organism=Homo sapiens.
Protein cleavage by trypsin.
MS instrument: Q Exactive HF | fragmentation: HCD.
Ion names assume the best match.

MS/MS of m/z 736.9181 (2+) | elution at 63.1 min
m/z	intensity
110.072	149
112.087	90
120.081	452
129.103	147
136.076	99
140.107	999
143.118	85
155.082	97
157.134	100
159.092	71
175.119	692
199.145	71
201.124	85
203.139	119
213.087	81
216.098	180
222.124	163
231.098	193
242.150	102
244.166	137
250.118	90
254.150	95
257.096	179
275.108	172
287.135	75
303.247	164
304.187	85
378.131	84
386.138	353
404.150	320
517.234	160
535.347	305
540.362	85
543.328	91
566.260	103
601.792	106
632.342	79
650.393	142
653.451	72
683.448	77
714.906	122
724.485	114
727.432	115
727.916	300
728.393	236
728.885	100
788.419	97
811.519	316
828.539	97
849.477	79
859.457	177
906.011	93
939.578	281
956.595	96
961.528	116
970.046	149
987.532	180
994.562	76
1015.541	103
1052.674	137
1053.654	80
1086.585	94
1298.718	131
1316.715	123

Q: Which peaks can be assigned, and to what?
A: 175.119 -> y1 | 828.539 -> y7 | 956.595 -> y8 | 535.347 -> y9^2 | 650.393 -> y11^2 | 275.108 -> b2 | 404.150 -> b3 | 517.234 -> b4 | 1298.718 -> b11 | 540.362 -> y4-NH3 | 653.451 -> y5-NH3 | 724.485 -> y6-NH3 | 811.519 -> y7-NH3 | 939.578 -> y8-NH3 | 257.096 -> b2-H2O | 386.138 -> b3-H2O | 727.916 -> prec-H2O^2 | 213.087 -> internal-TE-H2O | 216.098 -> internal-QS | 231.098 -> internal-TE | 242.150 -> internal-LQ | 287.135 -> internal-QSA | 112.087 -> imm. R-NH3

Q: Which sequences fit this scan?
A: [+42.0106]-MTELQSALLLRR (confidence 0.90)

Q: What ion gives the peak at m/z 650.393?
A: The signal at m/z 650.393 corresponds to y11^2, namely the last 11 residues (TELQSALLLRR), charge 2+.

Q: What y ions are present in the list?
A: y1, y7, y8, y9 and y11.